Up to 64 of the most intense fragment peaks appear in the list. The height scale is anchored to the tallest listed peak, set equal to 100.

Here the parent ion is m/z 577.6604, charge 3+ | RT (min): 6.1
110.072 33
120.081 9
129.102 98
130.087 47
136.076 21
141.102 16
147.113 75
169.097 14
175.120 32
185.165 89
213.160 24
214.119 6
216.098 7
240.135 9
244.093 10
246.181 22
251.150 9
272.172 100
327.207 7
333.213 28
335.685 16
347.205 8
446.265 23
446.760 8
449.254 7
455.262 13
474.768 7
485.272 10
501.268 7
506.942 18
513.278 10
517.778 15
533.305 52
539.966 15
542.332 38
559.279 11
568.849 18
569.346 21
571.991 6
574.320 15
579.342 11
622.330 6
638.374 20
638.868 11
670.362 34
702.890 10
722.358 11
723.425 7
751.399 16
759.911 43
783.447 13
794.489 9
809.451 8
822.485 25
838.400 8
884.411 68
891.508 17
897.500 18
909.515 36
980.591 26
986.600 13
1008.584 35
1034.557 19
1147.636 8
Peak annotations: a2 at 185.165 | y5 at 533.305 | y13++ at 759.911 | y6 at 670.362 | H immonium at 110.072 | y1 at 175.120 | b2 at 213.160 | y4 at 446.265 | y11++ at 638.374 | y9 at 1034.557 | y13+++ at 506.942 | y8 at 897.500 | y6++ at 335.685 | y13-NH3++ at 751.399 | y10++ at 574.320 | y9++ at 517.778 | y14+++ at 539.966 | y7 at 783.447 | y12++ at 702.890 | internal-NEKL at 485.272 | y10 at 1147.636 | y3 at 347.205 | y14++ at 809.451 | b8++ at 474.768 | y8++ at 449.254 | b3 at 327.207 | precursor-NH3+++ at 571.991
Match: LVNEKLHNLHSVATR
Probability: 0.99
PTMs: none; Calculated monoisotopic mass: 1729.9588 Da; Source protein: Ferritin (LOC100837024, I1IV67)

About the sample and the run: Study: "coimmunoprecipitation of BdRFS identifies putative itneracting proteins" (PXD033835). The origin of the sample is Brachypodium distachyon. Sample conditions: material: leaf; health: healthy; extract: co-immunoprecipitation eluate, in-gel trypsin digest. Proteins were proteolysed with trypsin. Mass spectrometer: Q Exactive HF. Fragmentation method: HCD.